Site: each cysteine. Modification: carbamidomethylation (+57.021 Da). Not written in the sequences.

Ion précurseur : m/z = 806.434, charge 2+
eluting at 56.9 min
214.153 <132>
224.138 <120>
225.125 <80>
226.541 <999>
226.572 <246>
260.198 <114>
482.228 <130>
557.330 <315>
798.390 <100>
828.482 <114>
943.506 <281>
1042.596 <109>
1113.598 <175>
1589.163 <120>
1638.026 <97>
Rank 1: QLEQAVDAVTPAEIK, very likely
Modified residues: none
Formula: C70H118N18O25
Share of listed intensity explained: 50%
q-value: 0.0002
Assignments: 214.15 -> a2, 224.14 -> b2-18, 225.13 -> b2-17, 260.20 -> y2, 482.23 -> b4-17, 557.33 -> y5, 828.48 -> y8, 943.51 -> y9, 1042.60 -> y10, 1113.60 -> y11

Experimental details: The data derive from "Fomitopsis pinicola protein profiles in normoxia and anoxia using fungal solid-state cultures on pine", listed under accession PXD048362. The sample comes from Fomitopsis pinicola. For digestion, trypsin was used. MS/MS acquired on Orbitrap Exploris 480.